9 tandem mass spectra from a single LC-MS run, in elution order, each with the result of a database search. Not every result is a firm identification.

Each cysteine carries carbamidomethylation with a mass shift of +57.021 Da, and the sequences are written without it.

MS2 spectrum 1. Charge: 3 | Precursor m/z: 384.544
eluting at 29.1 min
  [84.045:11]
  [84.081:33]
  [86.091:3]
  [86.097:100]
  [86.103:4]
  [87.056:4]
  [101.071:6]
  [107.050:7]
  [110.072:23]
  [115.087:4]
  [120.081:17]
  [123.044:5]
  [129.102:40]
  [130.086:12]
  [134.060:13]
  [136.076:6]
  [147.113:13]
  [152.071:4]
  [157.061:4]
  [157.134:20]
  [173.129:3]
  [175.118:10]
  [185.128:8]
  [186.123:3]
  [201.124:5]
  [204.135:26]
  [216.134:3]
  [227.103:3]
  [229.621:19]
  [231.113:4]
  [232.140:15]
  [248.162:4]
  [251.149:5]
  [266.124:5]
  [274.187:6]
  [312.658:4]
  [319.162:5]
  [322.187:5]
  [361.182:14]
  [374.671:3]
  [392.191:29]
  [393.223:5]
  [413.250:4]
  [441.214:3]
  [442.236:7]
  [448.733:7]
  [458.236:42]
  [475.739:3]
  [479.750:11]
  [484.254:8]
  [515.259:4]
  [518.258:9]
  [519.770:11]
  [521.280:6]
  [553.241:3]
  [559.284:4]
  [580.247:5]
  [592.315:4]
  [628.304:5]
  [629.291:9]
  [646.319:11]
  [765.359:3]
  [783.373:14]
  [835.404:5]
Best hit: LAALHQAQN[+0.9840]GK - 0.99
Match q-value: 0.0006
From protein: Chaperone protein HtpG (PBR_1050, D8DST1)
Residues the ladder does not order: A7-Q8
Peak assignments: y1 = 147.113 | y2 = 204.135 | y3 = 319.162 | y5 = 518.258 | y6 = 646.319 | y7 = 783.373 | y7++ = 392.191 | y8++ = 448.733 | y9++ = 484.254 | y10++ = 519.770 | b2 = 185.128 | y1-H2O = 129.102 | y1-NH3 = 130.086 | y2-H2O = 186.123 | y6-NH3 = 629.291 | y9-NH3++ = 475.739 | a2 = 157.134 | int(LH) = 251.149 | int(HQ) = 266.124 | int(ALH) = 322.187 | int(AALH) = 393.223 | imm Q-NH3 = 84.045 | imm K-NH3 = 84.081 | imm L/I = 86.097 | imm Q = 101.071 | imm H = 110.072

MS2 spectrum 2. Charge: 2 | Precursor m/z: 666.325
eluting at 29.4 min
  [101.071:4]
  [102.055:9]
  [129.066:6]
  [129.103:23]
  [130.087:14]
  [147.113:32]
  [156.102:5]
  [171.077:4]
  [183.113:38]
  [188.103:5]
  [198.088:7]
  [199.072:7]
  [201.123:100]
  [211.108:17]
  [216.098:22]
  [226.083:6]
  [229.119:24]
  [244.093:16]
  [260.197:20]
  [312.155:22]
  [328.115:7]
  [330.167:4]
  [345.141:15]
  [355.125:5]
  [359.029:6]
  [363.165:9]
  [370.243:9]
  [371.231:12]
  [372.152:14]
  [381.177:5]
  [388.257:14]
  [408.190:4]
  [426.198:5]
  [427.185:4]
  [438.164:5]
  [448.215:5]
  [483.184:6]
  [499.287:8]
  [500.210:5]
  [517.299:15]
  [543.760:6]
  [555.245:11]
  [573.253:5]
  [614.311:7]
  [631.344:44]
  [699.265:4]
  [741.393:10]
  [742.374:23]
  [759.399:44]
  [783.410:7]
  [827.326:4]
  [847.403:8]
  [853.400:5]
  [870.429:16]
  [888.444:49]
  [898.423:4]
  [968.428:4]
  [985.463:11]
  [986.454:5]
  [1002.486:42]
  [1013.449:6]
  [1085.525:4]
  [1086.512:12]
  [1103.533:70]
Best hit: EVTNEQNEQLK - 0.75
Peak assignments: y1 = 147.113 | y2 = 260.197 | y3 = 388.257 | y4 = 517.299 | y5 = 631.344 | y6 = 759.399 | y7 = 888.444 | y8 = 1002.486 | y9 = 1103.533 | b2 = 229.119 | b3 = 330.167 | b5 = 573.253 | y1-H2O = 129.103 | y1-NH3 = 130.087 | y3-H2O = 370.243 | y3-NH3 = 371.231 | y4-H2O = 499.287 | y5-NH3 = 614.311 | y6-H2O = 741.393 | y6-NH3 = 742.374 | y7-H2O = 870.429 | y8-NH3 = 985.463 | y9-H2O = 1085.525 | y9-NH3 = 1086.512 | y9-NH3++ = 543.760 | b2-H2O = 211.108 | b3-H2O = 312.155 | b4-H2O = 426.198 | b4-NH3 = 427.185 | b5-H2O = 555.245 | a1 = 102.055 | a2 = 201.123 | int(TN-CO) = 188.103 | int(TN-H2O) = 198.088 | int(TN) = 216.098 | int(NE-H2O) = 226.083 | int(NE) = 244.093 | int(TNE) = 345.141 | int(NEQ) = 372.152 | int(QNEQ) = 500.210 | imm Q = 101.071

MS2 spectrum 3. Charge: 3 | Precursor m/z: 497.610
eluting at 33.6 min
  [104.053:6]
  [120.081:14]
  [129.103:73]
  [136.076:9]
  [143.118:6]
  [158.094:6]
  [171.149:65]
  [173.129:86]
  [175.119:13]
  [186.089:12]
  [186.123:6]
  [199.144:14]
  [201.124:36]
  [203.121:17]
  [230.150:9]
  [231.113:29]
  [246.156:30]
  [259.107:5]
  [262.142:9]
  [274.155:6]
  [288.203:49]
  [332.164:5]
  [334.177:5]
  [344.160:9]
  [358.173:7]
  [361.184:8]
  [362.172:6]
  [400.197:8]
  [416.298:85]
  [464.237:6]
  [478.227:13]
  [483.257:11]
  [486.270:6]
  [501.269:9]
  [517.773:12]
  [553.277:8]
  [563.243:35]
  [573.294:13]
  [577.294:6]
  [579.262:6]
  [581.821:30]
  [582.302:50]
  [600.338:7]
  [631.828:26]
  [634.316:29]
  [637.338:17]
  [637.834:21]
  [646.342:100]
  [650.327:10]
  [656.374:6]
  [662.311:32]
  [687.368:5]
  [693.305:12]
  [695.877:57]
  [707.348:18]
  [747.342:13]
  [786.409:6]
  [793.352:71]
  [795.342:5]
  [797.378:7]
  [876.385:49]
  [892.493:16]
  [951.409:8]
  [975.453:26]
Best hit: VVENRPYTDLRK with an M+1 precursor - 0.90
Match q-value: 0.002
From protein: PorT (PBR_1109, D8E019)
Residues the ladder does not order: N4-R5, P6-D9, L10-K12
Peak assignments: y3 = 416.298 | y7 = 892.493 | y9++ = 581.821 | y10++ = 646.342 | y11++ = 695.877 | b2 = 199.144 | y1-H2O = 129.103 | y10-H2O++ = 637.338 | y10-NH3++ = 637.834 | y11-NH3++ = 687.368 | a2 = 171.149 | int(PYT-H2O) = 344.160 | int(PYT) = 362.172 | int(ENR) = 400.197 | int(TDLR) = 486.270 | imm Y = 136.076

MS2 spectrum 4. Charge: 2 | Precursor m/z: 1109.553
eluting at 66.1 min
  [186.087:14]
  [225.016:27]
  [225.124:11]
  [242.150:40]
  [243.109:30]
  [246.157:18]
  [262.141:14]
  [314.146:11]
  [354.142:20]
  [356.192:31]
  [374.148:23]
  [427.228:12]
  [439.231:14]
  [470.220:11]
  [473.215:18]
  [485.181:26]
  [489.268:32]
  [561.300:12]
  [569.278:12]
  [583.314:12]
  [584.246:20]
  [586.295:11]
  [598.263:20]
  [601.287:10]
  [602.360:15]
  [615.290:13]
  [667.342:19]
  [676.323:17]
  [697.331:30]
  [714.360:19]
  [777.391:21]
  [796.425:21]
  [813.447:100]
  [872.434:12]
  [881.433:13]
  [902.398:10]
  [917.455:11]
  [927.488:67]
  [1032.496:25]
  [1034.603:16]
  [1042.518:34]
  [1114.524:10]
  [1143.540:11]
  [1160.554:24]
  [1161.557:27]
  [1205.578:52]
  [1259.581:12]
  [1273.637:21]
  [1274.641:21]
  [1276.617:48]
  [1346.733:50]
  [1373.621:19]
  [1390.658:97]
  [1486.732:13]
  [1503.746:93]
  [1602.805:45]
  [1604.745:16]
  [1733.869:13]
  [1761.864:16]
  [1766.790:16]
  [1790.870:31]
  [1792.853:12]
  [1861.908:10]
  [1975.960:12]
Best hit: IQNAGMVINAYDNPNLNLDK with an M+1 precursor - 0.99
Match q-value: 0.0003
From protein: Uncharacterized protein (PBR_2260, D8DYK2)
Residues the ladder does not order: I1-Q2, P14-L16, N17-L18, D19-K20
Peak assignments: y2 = 262.141 | y4 = 489.268 | y7 = 813.447 | y8 = 927.488 | y9 = 1042.518 | y10 = 1205.578 | y11 = 1276.617 | y12 = 1390.658 | y13 = 1503.746 | y14 = 1602.805 | y15 = 1733.869 | y16 = 1790.870 | y17 = 1861.908 | y18 = 1975.960 | b2 = 242.150 | b3 = 356.192 | b4 = 427.228 | b6 = 615.290 | b7 = 714.360 | y7-NH3 = 796.425 | y11-NH3 = 1259.581 | y12-NH3 = 1373.621 | y13-NH3 = 1486.732 | b2-NH3 = 225.124 | b6-NH3 = 598.263 | b7-NH3 = 697.331 | int(NA) = 186.087 | int(QN) = 243.109 | int(QNA) = 314.146 | int(NAGM) = 374.148 | int(NPNL) = 439.231 | int(PNLNLD) = 667.342

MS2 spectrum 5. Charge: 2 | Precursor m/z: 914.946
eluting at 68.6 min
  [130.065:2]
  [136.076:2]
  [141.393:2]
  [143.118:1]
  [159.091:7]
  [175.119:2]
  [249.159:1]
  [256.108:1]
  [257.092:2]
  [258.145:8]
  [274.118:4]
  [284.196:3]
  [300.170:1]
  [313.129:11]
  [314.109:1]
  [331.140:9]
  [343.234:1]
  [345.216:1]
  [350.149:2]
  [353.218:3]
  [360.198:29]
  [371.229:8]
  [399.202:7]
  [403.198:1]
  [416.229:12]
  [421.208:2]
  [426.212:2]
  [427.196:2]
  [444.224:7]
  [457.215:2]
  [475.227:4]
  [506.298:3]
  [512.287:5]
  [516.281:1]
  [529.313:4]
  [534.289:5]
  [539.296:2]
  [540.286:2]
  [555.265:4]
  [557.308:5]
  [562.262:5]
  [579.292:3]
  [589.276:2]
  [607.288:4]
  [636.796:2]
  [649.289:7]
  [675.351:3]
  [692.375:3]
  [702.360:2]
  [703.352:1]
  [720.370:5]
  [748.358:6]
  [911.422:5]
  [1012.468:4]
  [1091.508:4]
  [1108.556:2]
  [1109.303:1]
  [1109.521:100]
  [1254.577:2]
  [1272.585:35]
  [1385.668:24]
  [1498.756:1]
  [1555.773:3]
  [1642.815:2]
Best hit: WSGILYPTYVSSN[+0.9840]GQR - 0.99
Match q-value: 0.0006
From protein: Uncharacterized protein (PBR_0173, D8DZW6)
Residues the ladder does not order: G14-Q15
Peak assignments: y1 = 175.119 | y3 = 360.198 | y4 = 475.227 | y5 = 562.262 | y6 = 649.289 | y7 = 748.358 | y8 = 911.422 | y9 = 1012.468 | y10 = 1109.521 | y10++ = 555.265 | y11 = 1272.585 | y11++ = 636.796 | y12 = 1385.668 | y13 = 1498.756 | y14 = 1555.773 | y15 = 1642.815 | b2 = 274.118 | b3 = 331.140 | b4 = 444.224 | b5 = 557.308 | b6 = 720.370 | y4-H2O = 457.215 | y10-H2O = 1091.508 | y11-H2O = 1254.577 | b2-H2O = 256.108 | b3-H2O = 313.129 | b4-H2O = 426.212 | b5-H2O = 539.296 | b6-H2O = 702.360 | a4 = 416.229 | a5 = 529.313 | a6 = 692.375 | int(SGI) = 258.145 | int(GIL) = 284.196 | int(SGIL) = 371.229 | imm Y = 136.076 | imm W = 159.091

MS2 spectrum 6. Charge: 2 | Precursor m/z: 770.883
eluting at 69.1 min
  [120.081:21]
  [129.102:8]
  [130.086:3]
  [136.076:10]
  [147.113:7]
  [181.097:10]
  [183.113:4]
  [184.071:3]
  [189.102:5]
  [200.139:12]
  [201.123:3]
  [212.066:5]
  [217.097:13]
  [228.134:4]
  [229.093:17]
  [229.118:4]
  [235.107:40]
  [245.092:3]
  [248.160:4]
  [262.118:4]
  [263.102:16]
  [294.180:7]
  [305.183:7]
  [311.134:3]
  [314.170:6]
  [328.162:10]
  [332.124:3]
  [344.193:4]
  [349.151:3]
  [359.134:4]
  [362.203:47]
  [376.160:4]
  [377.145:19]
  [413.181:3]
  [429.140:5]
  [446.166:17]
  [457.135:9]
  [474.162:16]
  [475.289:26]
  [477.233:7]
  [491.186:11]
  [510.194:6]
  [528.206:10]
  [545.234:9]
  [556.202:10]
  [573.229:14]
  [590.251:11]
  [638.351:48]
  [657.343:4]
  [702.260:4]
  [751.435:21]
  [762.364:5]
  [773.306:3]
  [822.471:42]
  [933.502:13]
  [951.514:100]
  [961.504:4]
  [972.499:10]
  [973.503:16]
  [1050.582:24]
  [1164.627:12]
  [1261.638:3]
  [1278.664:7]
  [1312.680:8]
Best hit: N[+0.9840]FNNVEAIYIGGTK - 0.95
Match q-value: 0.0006
From protein: Putative polygalacturonase (PBR_0366, D8DY17)
Residues the ladder does not order: N1-F2
Peak assignments: y1 = 147.113 | y2 = 248.160 | y3 = 305.183 | y4 = 362.203 | y5 = 475.289 | y6 = 638.351 | y7 = 751.435 | y8 = 822.471 | y9 = 951.514 | y10 = 1050.582 | y11 = 1164.627 | y12 = 1278.664 | b2 = 263.102 | b3 = 377.145 | b4 = 491.186 | b5 = 590.251 | y1-H2O = 129.102 | y1-NH3 = 130.086 | y4-H2O = 344.193 | y9-H2O = 933.502 | y12-NH3 = 1261.638 | b2-H2O = 245.092 | b3-H2O = 359.134 | b4-NH3 = 474.162 | b5-NH3 = 573.229 | b7-NH3 = 773.306 | a2 = 235.107 | a3 = 349.151 | int(VE-CO) = 201.123 | int(IGG) = 228.134 | int(NN) = 229.093 | int(VE) = 229.118 | int(FN) = 262.118 | int(EAI) = 314.170 | int(NNV) = 328.162 | int(FNN) = 376.160 | int(EAIY) = 477.233 | imm F = 120.081 | imm Y = 136.076

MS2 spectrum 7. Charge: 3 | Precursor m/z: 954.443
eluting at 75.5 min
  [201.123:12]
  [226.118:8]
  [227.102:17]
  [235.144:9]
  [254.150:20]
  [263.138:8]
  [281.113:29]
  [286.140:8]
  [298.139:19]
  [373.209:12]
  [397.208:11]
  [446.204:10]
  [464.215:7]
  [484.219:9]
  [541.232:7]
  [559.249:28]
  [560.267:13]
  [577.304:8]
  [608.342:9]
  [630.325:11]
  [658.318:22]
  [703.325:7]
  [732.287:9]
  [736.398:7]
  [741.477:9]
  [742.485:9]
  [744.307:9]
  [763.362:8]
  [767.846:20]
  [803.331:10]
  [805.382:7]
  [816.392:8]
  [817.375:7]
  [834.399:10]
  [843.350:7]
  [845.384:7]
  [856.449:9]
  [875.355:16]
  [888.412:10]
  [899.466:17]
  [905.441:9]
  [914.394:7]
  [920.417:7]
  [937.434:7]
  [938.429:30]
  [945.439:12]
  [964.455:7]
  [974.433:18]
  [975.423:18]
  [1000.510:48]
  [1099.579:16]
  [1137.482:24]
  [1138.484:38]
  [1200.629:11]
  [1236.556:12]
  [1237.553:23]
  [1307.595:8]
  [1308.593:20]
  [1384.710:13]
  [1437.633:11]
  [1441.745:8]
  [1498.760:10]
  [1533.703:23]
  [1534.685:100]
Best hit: VYNSIADAATGESGTAVTSQPAGFGEVFD - 0.90
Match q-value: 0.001
From protein: Putative lipoprotein (PBR_1964, D8DWD4)
Specificity: one end was not made by the enzyme
Residues the ladder does not order: V1-Y2, N3-S4, A6-D7, T10-T15, A16-Q20, P21-V27, F28-D29
Peak assignments: y2 = 281.113 | y9 = 938.429 | b2 = 263.138 | b4 = 464.215 | b5 = 577.304 | b7 = 763.362 | b8 = 834.399 | b9 = 905.441 | b15 = 1437.633 | y9-H2O = 920.417 | y12-H2O = 1236.556 | y12-NH3 = 1237.553 | b4-H2O = 446.204 | b5-NH3 = 560.267 | b6-H2O = 630.325 | b8-H2O = 816.392 | b8-NH3 = 817.375 | b9-NH3 = 888.412 | a2 = 235.144 | int(PAG) = 226.118 | int(GEV) = 286.140 | int(TAVT) = 373.209 | int(PAGFGE) = 559.249

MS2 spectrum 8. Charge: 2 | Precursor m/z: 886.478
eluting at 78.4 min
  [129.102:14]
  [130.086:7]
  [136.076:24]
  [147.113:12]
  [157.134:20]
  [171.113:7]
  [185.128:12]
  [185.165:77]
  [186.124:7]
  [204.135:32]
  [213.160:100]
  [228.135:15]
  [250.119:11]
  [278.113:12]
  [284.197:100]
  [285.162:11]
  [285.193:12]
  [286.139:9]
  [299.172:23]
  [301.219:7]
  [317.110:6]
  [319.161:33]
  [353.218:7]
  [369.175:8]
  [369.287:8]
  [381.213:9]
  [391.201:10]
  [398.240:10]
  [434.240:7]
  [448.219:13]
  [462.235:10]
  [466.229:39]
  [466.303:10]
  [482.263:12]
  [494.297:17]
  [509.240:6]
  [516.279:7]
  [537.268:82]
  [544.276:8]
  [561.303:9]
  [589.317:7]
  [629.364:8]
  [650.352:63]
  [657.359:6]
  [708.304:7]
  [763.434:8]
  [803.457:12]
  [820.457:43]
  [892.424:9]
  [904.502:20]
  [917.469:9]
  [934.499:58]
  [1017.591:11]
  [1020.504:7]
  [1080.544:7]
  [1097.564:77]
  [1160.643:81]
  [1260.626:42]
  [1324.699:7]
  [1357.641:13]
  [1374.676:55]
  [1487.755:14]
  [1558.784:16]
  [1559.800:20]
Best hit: LVALNYYNGIIAFDGK with an M+1 precursor - 0.99
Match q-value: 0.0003
From protein: BNR/Asp-box repeat domain protein (PBR_0538, D8DZS3)
Residues the ladder does not order: L1-V2
Peak assignments: y1 = 147.113 | y2 = 204.135 | y3 = 319.161 | y4 = 466.229 | y5 = 537.268 | y6 = 650.352 | y7 = 763.434 | y8 = 820.457 | y9 = 934.499 | y10 = 1097.564 | y11 = 1260.626 | y12 = 1374.676 | y13 = 1487.755 | y14 = 1558.784 | b2 = 213.160 | b3 = 284.197 | y1-H2O = 129.102 | y1-NH3 = 130.086 | y2-H2O = 186.124 | y4-H2O = 448.219 | y9-NH3 = 917.469 | y10-NH3 = 1080.544 | y12-NH3 = 1357.641 | b5-NH3 = 494.297 | b6-NH3 = 657.359 | a2 = 185.165 | int(AL-CO) = 157.134 | int(VA) = 171.113 | int(AL) = 185.128 | int(LN) = 228.135 | int(NY-CO) = 250.119 | int(NY) = 278.113 | int(ALN) = 299.172 | int(LNY) = 391.201 | int(VALN) = 398.240 | int(ALNY) = 462.235 | imm Y = 136.076 | y14 M+1 = 1559.800

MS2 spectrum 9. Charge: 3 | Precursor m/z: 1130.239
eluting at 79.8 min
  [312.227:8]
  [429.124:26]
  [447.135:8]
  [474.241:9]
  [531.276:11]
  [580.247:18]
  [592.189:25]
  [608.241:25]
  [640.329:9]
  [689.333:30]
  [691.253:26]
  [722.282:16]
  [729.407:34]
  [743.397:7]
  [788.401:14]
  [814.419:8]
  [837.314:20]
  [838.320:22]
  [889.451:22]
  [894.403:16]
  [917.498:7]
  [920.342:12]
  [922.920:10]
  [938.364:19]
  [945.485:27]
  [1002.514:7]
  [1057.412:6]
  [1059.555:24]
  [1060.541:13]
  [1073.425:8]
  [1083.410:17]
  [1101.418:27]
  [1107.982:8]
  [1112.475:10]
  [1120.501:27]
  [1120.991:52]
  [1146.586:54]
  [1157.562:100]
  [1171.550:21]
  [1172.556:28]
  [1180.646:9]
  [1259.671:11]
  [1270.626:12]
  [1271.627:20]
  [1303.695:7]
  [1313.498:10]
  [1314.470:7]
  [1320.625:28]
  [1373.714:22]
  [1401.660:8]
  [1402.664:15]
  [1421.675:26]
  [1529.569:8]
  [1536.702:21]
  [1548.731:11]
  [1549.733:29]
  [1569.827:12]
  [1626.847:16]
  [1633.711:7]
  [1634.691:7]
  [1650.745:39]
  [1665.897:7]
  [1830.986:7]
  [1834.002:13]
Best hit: TIQDTVSPDGTVTIEGFGPVNISGLTVSQANNR with an M+1 precursor - 0.90
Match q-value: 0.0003
From protein: Putative polysaccharide biosynthesis protein (PBR_1868, D8DUW5)
Residues the ladder does not order: T1-F17, P19-V20, G24-L25, S28-Q29, A30-R33
Peak assignments: y4 = 474.241 | y6 = 689.333 | y7 = 788.401 | y8 = 889.451 | y10 = 1059.555 | y11 = 1146.586 | y12 = 1259.671 | y13 = 1373.714 | y15 = 1569.827 | y16 = 1626.847 | b6-H2O = 640.329

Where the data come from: The sample material stems from Segatella baroniae B14. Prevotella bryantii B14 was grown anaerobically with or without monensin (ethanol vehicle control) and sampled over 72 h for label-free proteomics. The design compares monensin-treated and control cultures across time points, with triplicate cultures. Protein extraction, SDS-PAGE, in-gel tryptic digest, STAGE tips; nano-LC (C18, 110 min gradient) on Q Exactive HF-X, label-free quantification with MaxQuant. Conditions of this sample: strain: B14; material: cells; medium: M2-B. Digestion of the proteins employed trypsin. Spectra were acquired by HCD fragmentation.